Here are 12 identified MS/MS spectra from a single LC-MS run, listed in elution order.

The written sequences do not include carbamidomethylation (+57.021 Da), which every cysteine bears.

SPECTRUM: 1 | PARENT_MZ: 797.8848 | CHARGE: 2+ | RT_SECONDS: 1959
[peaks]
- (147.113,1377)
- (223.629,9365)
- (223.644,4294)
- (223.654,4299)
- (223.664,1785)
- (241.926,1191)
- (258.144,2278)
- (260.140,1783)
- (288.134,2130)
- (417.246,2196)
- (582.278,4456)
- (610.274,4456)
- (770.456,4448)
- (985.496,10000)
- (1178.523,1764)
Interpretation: TWQGHPENVEAAQK (confidence 0.90)
Mass error: +0.9 ppm; Cleavages seen: 4 of 13; From protein: Fructose-bisphosphate aldolase (KK1_007807, A0A151U740); Protein positions: 590-603; Species: Cajanus cajan
Fragment assignments: [(985.496, "y9"), (582.278, "a5"), (610.274, "b5"), (258.144, "y2-NH3"), (417.246, "y4"), (288.134, "b2"), (260.140, "a2"), (1178.523, "b10"), (147.113, "y1")]

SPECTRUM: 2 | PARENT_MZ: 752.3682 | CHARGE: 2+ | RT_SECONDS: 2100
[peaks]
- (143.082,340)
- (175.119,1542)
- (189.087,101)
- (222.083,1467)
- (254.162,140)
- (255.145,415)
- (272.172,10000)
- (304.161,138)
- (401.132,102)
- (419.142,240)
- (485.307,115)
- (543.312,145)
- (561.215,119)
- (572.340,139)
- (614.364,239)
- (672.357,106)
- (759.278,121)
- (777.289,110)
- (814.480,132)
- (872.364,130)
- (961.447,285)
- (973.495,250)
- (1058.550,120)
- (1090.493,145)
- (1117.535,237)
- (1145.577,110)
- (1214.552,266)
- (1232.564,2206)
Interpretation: AAESSDESIKVDPR (confidence 0.99)
Mass error: +0.4 ppm; Cleavages seen: 10 of 13; From protein: 26S proteasome non-ATPase regulatory subunit 1 homolog (KK1_015984, A0A151T358); Protein positions: 121-134; Species: Cajanus cajan
Fragment assignments: [(272.172, "y2"), (1232.564, "b12"), (175.119, "y1"), (255.145, "y2-NH3"), (143.082, "b2"), (1214.552, "b12-H2O"), (419.142, "internal-ESSD"), (614.364, "y5"), (1117.535, "b11"), (254.162, "y2-H2O"), (814.480, "y7"), (872.364, "b9-H2O"), (759.278, "b8-H2O"), (1058.550, "y9"), (561.215, "b6"), (777.289, "b8"), (1145.577, "y10")]

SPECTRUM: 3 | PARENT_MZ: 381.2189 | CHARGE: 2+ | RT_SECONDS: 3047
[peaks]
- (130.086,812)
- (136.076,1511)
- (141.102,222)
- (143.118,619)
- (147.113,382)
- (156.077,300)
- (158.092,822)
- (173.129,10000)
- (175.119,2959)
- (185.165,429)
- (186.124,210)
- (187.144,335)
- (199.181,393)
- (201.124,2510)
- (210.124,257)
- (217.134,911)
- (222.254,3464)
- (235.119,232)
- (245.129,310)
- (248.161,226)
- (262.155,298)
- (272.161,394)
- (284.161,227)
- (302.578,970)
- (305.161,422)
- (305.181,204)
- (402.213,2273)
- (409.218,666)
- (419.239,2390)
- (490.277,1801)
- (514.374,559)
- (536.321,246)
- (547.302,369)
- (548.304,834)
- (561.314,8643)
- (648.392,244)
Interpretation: SLAAPFR (confidence 0.90)
Mass error: +0.1 ppm; Cleavages seen: 4 of 6; From protein: ABC transporter F family member 3 (KK1_008505, A0A151TQS3); Protein positions: 91-97; Species: Cajanus cajan
Fragment assignments: [(173.129, "a2"), (561.314, "y5"), (175.119, "y1"), (201.124, "b2"), (419.239, "y3"), (402.213, "y3-NH3"), (490.277, "y4"), (217.134, "internal-PF-CO"), (158.092, "y1-NH3"), (305.161, "y2-NH3"), (272.161, "b3"), (245.129, "internal-PF")]

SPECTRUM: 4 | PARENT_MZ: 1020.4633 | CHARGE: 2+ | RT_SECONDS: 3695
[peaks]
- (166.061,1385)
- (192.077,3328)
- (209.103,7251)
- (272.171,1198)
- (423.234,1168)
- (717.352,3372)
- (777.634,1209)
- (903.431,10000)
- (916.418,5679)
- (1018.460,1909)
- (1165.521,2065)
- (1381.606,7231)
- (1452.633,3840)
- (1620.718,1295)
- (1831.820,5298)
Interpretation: AHPGGPAASEFDWGTGETPR (confidence 0.90)
Mass error: -0.6 ppm; Cleavages seen: 9 of 19; From protein: MBD domain-containing protein (KK1_001938, A0A151SLI3); Protein positions: 36-55; Species: Cajanus cajan
Fragment assignments: [(903.431, "y8"), (209.103, "b2"), (1381.606, "y12"), (916.418, "y18^2"), (1831.820, "y18"), (1452.633, "y13"), (717.352, "y7"), (1165.521, "y10"), (1018.460, "y9"), (1620.718, "y15"), (272.171, "y2")]

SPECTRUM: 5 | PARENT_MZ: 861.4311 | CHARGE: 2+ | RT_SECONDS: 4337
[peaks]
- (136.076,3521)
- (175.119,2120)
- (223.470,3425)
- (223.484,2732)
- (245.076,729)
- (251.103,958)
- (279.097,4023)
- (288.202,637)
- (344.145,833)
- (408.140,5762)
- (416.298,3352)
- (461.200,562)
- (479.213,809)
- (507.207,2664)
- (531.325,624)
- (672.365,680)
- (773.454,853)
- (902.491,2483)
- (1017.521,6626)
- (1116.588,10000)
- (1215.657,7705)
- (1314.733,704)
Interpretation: YDEVVVDEELDKIR (confidence 0.99)
Mass error: -2.5 ppm; Cleavages seen: 11 of 13; From protein: phosphoglucomutase (alpha-D-glucose-1,6-bisphosphate-dependent) (KK1_014387, A0A151SVY8); Protein positions: 58-71; Species: Cajanus cajan
Fragment assignments: [(1116.588, "y9"), (1215.657, "y10"), (1017.521, "y8"), (408.140, "b3"), (279.097, "b2"), (136.076, "imm Y"), (416.298, "y3"), (507.207, "b4"), (902.491, "y7"), (175.119, "y1"), (251.103, "a2"), (773.454, "y6"), (344.145, "internal-DEV"), (479.213, "a4"), (245.076, "internal-DE"), (1314.733, "y11"), (288.202, "y2"), (531.325, "y4")]

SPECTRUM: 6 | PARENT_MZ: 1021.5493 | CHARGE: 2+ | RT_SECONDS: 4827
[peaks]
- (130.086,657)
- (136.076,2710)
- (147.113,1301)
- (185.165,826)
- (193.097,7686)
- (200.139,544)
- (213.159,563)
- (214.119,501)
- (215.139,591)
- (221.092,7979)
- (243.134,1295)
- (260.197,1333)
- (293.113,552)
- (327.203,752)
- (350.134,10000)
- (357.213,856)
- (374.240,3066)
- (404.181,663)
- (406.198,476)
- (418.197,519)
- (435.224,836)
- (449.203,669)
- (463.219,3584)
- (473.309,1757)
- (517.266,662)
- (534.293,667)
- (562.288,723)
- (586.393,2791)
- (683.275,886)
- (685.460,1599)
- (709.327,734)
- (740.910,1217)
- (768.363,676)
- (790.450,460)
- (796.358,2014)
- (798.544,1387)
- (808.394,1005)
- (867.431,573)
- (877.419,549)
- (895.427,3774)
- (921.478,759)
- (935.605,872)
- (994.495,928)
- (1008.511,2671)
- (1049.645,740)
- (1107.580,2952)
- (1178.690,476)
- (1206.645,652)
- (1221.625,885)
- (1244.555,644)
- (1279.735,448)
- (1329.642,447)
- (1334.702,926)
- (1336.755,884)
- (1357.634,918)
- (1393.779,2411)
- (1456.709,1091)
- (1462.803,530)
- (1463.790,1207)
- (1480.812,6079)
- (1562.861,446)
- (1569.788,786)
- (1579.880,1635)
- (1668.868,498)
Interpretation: GYELVSGGTENHLVLVNLK (confidence 0.99)
Mass error: -0.2 ppm; Cleavages seen: 17 of 18; From protein: Serine hydroxymethyltransferase (KK1_036495, A0A151RHY4); Protein positions: 375-393; Species: Cajanus cajan
Fragment assignments: [(350.134, "b3"), (221.092, "b2"), (193.097, "a2"), (1480.812, "y14"), (463.219, "b4"), (374.240, "y3"), (586.393, "y5"), (136.076, "imm Y"), (1393.779, "y13"), (473.309, "y4"), (1579.880, "y15"), (685.460, "y6"), (798.544, "y7"), (260.197, "y2"), (147.113, "y1"), (243.134, "internal-EL"), (740.910, "y14^2"), (1463.790, "y14-NH3"), (1456.709, "b14"), (1357.634, "b13"), (1336.755, "y12"), (935.605, "y8"), (357.213, "y3-NH3"), (435.224, "a4"), (185.165, "internal-LV-CO"), (1569.788, "b15"), (327.203, "internal-LVN"), (1049.645, "y9"), (562.288, "b5"), (534.293, "a5"), (130.086, "y1-NH3"), (1244.555, "b12"), (215.139, "internal-EL-CO"), (213.159, "internal-LV"), (293.113, "internal-YE"), (1462.803, "y14-H2O"), (214.119, "internal-VN"), (1668.868, "b16"), (406.198, "internal-YEL"), (1178.690, "y10"), (790.450, "y15^2"), (1279.735, "y11"), (1329.642, "a13"), (1562.861, "y15-NH3")]

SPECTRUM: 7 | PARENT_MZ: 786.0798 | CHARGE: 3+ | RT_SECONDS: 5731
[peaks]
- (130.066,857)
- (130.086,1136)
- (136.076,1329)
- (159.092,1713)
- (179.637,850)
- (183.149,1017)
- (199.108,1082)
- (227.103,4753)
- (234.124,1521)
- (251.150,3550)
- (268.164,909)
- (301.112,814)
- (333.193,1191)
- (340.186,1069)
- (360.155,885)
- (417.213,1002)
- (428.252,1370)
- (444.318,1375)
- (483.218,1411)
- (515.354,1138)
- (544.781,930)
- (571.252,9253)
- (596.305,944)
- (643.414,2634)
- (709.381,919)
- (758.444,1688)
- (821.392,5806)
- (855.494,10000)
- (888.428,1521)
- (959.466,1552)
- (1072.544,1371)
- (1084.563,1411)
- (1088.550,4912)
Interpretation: LHPGGPFDPLGLANDPDQAALLK (confidence 0.90)
Mass error: -2.0 ppm; Cleavages seen: 9 of 22
Fragment assignments: [(855.494, "y8"), (571.252, "internal-PGGPFD"), (821.392, "b8"), (1088.550, "b11"), (251.150, "b2"), (643.414, "y6"), (758.444, "y7"), (483.218, "internal-PDQAA"), (1084.563, "y10"), (444.318, "y4"), (428.252, "y8^2"), (515.354, "y5"), (130.086, "y1-NH3"), (596.305, "internal-PDQAAL"), (544.781, "b11^2"), (268.164, "internal-PLG"), (360.155, "internal-PFD"), (301.112, "internal-AND")]

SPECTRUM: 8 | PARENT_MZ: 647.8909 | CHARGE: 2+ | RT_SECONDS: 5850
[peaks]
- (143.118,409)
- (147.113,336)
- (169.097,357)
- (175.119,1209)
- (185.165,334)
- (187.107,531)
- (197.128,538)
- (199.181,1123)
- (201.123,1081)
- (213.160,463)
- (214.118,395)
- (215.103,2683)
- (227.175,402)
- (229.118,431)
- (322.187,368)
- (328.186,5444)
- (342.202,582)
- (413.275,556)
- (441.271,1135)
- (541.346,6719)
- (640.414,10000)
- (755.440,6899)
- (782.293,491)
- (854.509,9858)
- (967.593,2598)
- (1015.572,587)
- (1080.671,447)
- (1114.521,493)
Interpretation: VDLIVDVPVIGR (confidence 0.99)
Mass error: +1.2 ppm; Cleavages seen: 7 of 11; From protein: Desiccation protectant protein Lea14 isogeny (KK1_047339, A0A151QP34); Protein positions: 150-161; Species: Cajanus cajan
Fragment assignments: [(640.414, "y6"), (854.509, "y8"), (755.440, "y7"), (541.346, "y5"), (328.186, "b3"), (215.103, "b2"), (967.593, "y9"), (175.119, "y1"), (441.271, "b4"), (199.181, "internal-LI-CO"), (201.123, "internal-DL-CO"), (342.202, "internal-DLI"), (413.275, "a4"), (197.128, "internal-VP"), (187.107, "a2"), (213.160, "internal-IV"), (1080.671, "y10"), (229.118, "internal-DL"), (227.175, "internal-LI"), (185.165, "internal-IV-CO")]

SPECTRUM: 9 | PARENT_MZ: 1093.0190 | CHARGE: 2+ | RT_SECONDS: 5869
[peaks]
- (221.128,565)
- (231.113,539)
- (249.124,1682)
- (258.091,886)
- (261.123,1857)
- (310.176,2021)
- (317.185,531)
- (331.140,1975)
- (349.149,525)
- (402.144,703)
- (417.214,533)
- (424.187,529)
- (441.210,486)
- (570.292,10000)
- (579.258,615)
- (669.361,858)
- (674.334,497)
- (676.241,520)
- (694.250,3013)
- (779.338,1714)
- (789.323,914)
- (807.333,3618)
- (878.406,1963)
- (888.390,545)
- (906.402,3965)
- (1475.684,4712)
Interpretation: FTFNSIPCGSYELVPYYK (confidence 0.90)
Mass error: -0.2 ppm; Cleavages seen: 5 of 17; From protein: Nodal modulator 1 (KK1_030785, A0A151RYF3); Protein positions: 277-294; Species: Cajanus cajan
Fragment assignments: [(570.292, "y4"), (1475.684, "y12"), (694.250, "internal-PCGSYE"), (310.176, "y2"), (331.140, "internal-FNS-H2O"), (261.123, "internal-PY"), (249.124, "b2"), (258.091, "internal-PC"), (669.361, "y5"), (402.144, "internal-PCGS"), (579.258, "b5-H2O"), (221.128, "a2"), (231.113, "b2-H2O"), (424.187, "internal-PYY"), (349.149, "internal-FNS")]

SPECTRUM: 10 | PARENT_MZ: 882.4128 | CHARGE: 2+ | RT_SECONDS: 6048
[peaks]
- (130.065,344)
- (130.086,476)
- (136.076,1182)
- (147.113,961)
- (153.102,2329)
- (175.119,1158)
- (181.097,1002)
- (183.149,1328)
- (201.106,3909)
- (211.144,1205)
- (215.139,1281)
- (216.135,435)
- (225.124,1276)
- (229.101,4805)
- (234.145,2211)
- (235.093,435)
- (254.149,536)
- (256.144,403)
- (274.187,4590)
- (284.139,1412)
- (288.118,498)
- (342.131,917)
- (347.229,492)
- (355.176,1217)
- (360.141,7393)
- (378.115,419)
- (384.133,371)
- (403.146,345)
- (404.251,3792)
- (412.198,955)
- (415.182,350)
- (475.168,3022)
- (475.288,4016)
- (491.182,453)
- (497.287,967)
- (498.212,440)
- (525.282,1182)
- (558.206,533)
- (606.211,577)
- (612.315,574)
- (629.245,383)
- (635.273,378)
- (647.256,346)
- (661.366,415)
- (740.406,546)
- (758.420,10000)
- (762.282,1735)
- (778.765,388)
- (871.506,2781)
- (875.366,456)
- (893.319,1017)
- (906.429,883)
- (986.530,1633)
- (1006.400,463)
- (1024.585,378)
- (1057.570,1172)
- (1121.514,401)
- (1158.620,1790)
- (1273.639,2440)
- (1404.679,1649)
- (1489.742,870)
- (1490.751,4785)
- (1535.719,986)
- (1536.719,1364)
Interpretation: MPMMDTADLPWAGLSK (confidence 0.99)
Mass error: +1.0 ppm; Cleavages seen: 14 of 15; From protein: Cytokinin-O-glucosyltransferase 2 (KK1_019344, A0A151TCH0); Protein positions: 558-573; Species: Cajanus cajan
Fragment assignments: [(758.420, "y7"), (360.141, "b3"), (229.101, "b2"), (475.288, "y5"), (201.106, "a2"), (404.251, "y4"), (475.168, "internal-PMMD"), (871.506, "y8"), (1273.639, "y12"), (234.145, "y2"), (1158.620, "y11"), (1404.679, "y13"), (986.530, "y9"), (284.139, "internal-PW"), (1536.719, "y14 M+1"), (183.149, "internal-LP-CO"), (355.176, "internal-PWA"), (211.144, "internal-LP"), (525.282, "internal-PWAGL"), (1057.570, "y10"), (893.319, "b8"), (1535.719, "y14"), (147.113, "y1"), (412.198, "internal-PWAG"), (342.131, "b3-H2O"), (606.211, "b5"), (612.315, "internal-PWAGLS"), (740.406, "y7-H2O"), (288.118, "internal-DTA"), (347.229, "y3"), (130.086, "y1-NH3"), (1006.400, "b9"), (491.182, "b4"), (216.135, "y2-H2O"), (378.115, "internal-MMD"), (661.366, "y6"), (256.144, "internal-PW-CO"), (647.256, "internal-PMMDTA"), (403.146, "internal-DTAD")]

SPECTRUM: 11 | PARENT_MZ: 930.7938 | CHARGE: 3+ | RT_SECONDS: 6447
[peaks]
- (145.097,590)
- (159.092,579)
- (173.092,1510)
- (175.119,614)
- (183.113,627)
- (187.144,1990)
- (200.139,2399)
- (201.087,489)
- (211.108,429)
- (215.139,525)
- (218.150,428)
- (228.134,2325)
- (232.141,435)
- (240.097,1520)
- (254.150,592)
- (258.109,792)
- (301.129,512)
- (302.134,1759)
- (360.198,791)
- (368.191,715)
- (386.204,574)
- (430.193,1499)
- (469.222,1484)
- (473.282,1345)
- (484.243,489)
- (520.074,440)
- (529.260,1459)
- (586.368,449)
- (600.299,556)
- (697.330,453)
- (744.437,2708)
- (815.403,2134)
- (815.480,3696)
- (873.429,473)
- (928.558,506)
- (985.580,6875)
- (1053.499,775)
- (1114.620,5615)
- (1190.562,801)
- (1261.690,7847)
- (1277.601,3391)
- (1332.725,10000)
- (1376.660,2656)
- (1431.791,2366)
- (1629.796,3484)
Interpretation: NLTGIWNFTNPGVVSHNEILDMYR (confidence 0.90)
Mass error: +0.0 ppm; Cleavages seen: 10 of 23
Fragment assignments: [(1629.796, "y14"), (1277.601, "y10"), (1376.660, "y11"), (200.139, "a2"), (228.134, "b2"), (815.403, "y14^2"), (469.222, "y3"), (1190.562, "y9"), (1053.499, "y8"), (368.191, "b4-H2O"), (175.119, "y1"), (254.150, "internal-PGV"), (159.092, "imm W"), (386.204, "b4"), (697.330, "y5"), (211.108, "b2-NH3")]

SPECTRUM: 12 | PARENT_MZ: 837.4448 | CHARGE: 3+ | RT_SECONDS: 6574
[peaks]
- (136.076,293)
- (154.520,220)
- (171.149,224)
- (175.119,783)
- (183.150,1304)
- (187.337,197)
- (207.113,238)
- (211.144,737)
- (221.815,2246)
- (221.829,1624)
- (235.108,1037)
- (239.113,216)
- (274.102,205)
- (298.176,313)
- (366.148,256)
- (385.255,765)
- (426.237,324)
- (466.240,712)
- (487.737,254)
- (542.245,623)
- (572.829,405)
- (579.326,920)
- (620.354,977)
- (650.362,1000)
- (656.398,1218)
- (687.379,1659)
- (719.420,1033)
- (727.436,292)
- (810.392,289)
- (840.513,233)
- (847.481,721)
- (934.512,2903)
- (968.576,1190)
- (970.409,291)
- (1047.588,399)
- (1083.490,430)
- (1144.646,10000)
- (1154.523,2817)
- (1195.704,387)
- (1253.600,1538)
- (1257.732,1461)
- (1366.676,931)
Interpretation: THGAVLACTDGAVLPISQVFNAIR (confidence 0.99)
Mass error: +0.6 ppm; Cleavages seen: 15 of 23; From protein: Anamorsin (KK1_022004, A0A151TMY6); Protein positions: 6-29; Species: Cajanus cajan
Fragment assignments: [(1144.646, "y10"), (934.512, "y8"), (1154.523, "b12"), (1253.600, "b13"), (1257.732, "y11"), (183.150, "internal-LP-CO"), (719.420, "y6"), (650.362, "b7"), (620.354, "y5"), (1366.676, "b14"), (579.326, "b6"), (175.119, "y1"), (211.144, "internal-LP"), (847.481, "y7"), (466.240, "b5"), (542.245, "b11^2"), (1083.490, "b11"), (572.829, "y10^2"), (1047.588, "y9"), (426.237, "internal-PISQ"), (298.176, "internal-PIS"), (810.392, "b8"), (239.113, "b2"), (274.102, "internal-TDG")]

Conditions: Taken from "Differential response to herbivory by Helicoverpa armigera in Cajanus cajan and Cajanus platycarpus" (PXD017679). The origin of the sample is Cajanus cajan. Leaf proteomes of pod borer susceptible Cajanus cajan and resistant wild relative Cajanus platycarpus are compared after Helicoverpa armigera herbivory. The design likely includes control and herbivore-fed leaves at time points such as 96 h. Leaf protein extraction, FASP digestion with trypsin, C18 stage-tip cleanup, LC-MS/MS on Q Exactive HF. Conditions of this sample: material: leaf. Digestion of the proteins employed trypsin. Instrument: Q Exactive HF.